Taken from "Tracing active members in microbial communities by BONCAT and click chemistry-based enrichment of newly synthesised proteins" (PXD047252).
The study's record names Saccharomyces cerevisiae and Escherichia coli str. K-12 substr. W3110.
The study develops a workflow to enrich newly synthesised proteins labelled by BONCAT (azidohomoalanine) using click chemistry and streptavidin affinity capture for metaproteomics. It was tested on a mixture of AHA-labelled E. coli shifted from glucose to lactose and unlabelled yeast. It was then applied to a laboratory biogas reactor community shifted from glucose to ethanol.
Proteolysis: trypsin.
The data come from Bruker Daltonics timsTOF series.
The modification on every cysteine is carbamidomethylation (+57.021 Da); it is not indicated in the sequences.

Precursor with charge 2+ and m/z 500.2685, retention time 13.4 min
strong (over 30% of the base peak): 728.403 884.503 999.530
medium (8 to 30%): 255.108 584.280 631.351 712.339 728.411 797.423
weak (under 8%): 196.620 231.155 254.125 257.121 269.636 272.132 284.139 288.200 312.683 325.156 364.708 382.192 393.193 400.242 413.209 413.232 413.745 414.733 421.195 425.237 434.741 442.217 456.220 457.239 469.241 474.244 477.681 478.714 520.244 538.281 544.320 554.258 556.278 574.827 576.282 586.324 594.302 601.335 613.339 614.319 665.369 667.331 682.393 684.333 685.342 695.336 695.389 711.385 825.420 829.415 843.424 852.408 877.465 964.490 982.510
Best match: DRPSQQLR
Estimated confidence: 0.99
Chemical formula: C40H70N16O14
Calculated monoisotopic mass: 998.5257 Da
Share of listed intensity explained: 69%
Cleavages seen: 7 of 7
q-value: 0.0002
Organism: Escherichia coli
Precursor neutral mass: 998.522 Da
Annotation:
y2: 288.200
y4: 544.320
y5: 631.351
y6: 728.403
y6²⁺: 364.708
y7: 884.503
b2: 272.132
b4: 456.220
b5: 584.280
b6: 712.339
b7: 825.420
b7²⁺: 413.209
y5-H2O: 613.339
y5-NH3: 614.319
y6-NH3: 711.385
b2-H2O: 254.125
b2-NH3: 255.108
a7: 797.423
parent: 999.530
int. SQQL: 457.239